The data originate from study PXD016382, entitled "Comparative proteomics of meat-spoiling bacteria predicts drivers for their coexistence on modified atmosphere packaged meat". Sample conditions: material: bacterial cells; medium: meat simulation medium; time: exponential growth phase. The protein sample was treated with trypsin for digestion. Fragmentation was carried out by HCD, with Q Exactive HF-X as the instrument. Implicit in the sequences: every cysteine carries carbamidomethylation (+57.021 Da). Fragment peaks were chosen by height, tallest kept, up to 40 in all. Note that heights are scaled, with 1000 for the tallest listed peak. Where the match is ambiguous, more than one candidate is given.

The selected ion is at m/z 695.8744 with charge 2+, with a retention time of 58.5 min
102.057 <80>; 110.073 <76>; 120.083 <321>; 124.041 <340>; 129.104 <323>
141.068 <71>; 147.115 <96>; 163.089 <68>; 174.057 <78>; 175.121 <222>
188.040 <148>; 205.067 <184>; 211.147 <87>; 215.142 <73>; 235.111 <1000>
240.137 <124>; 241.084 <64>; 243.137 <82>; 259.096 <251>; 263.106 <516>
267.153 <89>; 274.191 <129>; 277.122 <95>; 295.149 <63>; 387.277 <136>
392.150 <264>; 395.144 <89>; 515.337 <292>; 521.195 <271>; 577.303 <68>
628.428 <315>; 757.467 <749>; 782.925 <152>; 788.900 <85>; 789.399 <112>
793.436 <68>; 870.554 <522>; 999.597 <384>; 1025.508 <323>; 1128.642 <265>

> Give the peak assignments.
102.057 immonium E; 120.083 immonium F; 175.121 y1; 215.142 internal-EI-28; 235.111 a2; 241.084 internal-EE-18; 243.137 internal-EI; 259.096 internal-EE; 263.106 b2; 274.191 y2; 277.122 internal-FE; 387.277 y3; 392.150 b3; 515.337 y4; 521.195 b4; 628.428 y5; 757.467 y6; 870.554 y7; 999.597 y8; 1128.642 y9

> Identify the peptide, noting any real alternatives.
DFEEIEIQLVR
P(correct): 0.99

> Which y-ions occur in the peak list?
y1, y2, y3, y4, y5, y6, y7, y8 and y9.

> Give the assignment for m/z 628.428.
The signal at m/z 628.428 corresponds to y5, namely the last 5 residues (IQLVR), charge 1+.